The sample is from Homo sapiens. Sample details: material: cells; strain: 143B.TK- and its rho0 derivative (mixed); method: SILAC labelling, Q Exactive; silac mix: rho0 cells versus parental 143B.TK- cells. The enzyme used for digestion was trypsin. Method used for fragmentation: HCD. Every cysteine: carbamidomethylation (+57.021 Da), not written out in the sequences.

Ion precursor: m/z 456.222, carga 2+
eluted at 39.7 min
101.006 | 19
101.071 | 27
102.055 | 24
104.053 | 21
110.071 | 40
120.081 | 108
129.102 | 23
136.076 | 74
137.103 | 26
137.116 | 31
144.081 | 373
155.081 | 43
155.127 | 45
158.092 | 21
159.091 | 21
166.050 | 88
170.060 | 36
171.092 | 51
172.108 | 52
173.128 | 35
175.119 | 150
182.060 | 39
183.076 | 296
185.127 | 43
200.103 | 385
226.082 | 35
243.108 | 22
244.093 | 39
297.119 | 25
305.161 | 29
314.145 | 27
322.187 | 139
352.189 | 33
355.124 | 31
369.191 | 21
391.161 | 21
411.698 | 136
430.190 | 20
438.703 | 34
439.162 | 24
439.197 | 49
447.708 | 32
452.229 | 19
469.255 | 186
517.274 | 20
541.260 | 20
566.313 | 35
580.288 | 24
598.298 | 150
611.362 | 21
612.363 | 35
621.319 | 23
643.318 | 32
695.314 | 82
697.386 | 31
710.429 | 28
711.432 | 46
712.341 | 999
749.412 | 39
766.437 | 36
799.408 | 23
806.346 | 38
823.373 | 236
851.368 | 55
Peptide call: AQNEFFR
Assignment confidence: confident
Alternative assignments: -
Theoretical neutral mass: 910.4297 Da
Bonds covered: 5 of 6
Protein: TBC1 domain family member 8 (TBC1D8, O95759)
Position in protein: 282-288
Organism: Homo sapiens
Neutral mass: 910.429 Da
Fragment assignments:
m/z 712.341: y5
m/z 200.103: b2
m/z 183.076: b2-NH3
m/z 823.373: y6-NH3
m/z 469.255: y3
m/z 598.298: y4
m/z 175.119: y1
m/z 322.187: y2
m/z 411.698: y6-H2O++
m/z 120.081: F immonium
m/z 695.314: y5-NH3
m/z 172.108: a2
m/z 244.093: int. NE
m/z 226.082: int. NE-H2O
m/z 447.708: precursor-NH3++
m/z 305.161: y2-NH3
m/z 314.145: b3
m/z 101.071: Q immonium
m/z 297.119: b3-NH3
m/z 102.055: E immonium
m/z 580.288: y4-H2O
m/z 243.108: int. QN
m/z 391.161: int. NEF
m/z 158.092: y1-NH3
m/z 452.229: y3-NH3